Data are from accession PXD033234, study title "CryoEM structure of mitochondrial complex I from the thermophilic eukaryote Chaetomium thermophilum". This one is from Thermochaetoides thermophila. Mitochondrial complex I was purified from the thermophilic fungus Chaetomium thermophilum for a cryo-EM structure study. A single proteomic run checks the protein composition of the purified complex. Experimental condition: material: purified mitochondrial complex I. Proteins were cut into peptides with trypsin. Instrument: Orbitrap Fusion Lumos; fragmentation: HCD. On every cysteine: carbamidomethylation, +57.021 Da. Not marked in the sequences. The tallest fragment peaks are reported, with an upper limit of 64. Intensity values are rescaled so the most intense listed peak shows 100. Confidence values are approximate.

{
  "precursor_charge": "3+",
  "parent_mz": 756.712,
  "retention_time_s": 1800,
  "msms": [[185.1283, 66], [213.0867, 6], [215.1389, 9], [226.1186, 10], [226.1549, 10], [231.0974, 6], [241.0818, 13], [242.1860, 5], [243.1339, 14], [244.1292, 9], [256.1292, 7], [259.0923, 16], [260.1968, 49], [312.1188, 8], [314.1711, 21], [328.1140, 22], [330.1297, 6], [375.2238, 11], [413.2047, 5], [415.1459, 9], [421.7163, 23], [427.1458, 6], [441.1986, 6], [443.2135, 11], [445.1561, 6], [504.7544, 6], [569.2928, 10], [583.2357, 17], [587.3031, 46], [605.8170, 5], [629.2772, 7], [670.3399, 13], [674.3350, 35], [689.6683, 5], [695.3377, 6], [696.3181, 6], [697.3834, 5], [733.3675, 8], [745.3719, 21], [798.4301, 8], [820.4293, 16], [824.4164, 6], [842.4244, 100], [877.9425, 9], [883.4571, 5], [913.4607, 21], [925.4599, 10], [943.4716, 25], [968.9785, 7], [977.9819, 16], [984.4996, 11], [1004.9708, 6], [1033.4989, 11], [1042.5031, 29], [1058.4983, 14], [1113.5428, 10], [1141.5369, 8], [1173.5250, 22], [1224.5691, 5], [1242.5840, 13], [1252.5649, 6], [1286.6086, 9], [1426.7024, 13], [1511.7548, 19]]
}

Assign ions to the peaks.
842.4244 = y8+; 185.1283 = b2+; 260.1968 = y2+; 587.3031 = y5+; 674.3350 = y6+; 1042.5031 = y19++; 943.4716 = y9+; 421.7163 = y8++; 328.1140 = internal PDD; 1173.5250 = y11+; 745.3719 = y7+; 913.4607 = y17++; 314.1711 = b3+; 1511.7548 = y14+; 583.2357 = internal PASPDD; 977.9819 = y18++; 259.0923 = internal EE; 820.4293 = y15++; 1058.4983 = y10+; 243.1339 = internal LE; 1426.7024 = b13+; 670.3399 = internal PKIDDT; 241.0818 = internal EE-H2O; 443.2135 = b4+; 375.2238 = y3+; 1033.4989 = y19-H2O++; 569.2928 = y5-H2O+; 226.1549 = internal KP; 925.4599 = y9-H2O+; 1286.6086 = y12+; 415.1459 = internal SPDD; 877.9425 = y16++; 244.1292 = internal DK; 215.1389 = internal LE-CO; 312.1188 = internal EEA-H2O; 968.9785 = y18-H2O++; 256.1292 = internal PAS; 629.2772 = b6+; 330.1297 = internal EEA; 441.1986 = internal PDDL; 231.0974 = internal EE-CO; 695.3377 = y19+++; 824.4164 = y8-H2O+; 1004.9708 = b19++; 213.0867 = internal PD; 445.1561 = internal EEAD; 413.2047 = y8-NH3++; 242.1860 = y2-H2O+; 605.8170 = b11++

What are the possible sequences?
ALEEADKPKIDDTPASPDDLK, very strong, 99%